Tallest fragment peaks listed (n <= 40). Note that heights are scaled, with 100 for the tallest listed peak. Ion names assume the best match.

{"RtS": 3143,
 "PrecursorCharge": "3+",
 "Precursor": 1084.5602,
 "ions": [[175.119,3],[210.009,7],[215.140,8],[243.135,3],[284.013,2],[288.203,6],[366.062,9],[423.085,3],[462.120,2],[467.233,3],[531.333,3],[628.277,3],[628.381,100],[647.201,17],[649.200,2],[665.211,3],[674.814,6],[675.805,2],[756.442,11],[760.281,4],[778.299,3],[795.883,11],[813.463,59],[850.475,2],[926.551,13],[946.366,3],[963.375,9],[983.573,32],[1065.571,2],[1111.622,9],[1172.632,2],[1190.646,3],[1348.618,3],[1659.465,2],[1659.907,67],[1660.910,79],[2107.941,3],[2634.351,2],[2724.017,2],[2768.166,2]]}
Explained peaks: y1 at 175.119; y2 at 288.203; y5 at 531.333; y6 at 628.381; y7 at 756.442; y8 at 813.463; y9 at 926.551; y10 at 983.573; y11 at 1111.622; int(LE-CO) at 215.140; int(LE) at 243.135
Best match: [Carbamyl]-ELQISNNRLEDAGVRELC[Carbamidomethyl]QGLGQPGSVLR
Match confidence: 90%
Theoretical neutral mass: 3250.6477 Da
Bonds covered: 9 of 28
Source protein: Ribonuclease inhibitor (RNH1, P13489)
Position in protein: 345-373
Neutral mass: 3250.659 Da

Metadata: This sample is of Homo sapiens origin. Tandem mass spectra were obtained by HCD.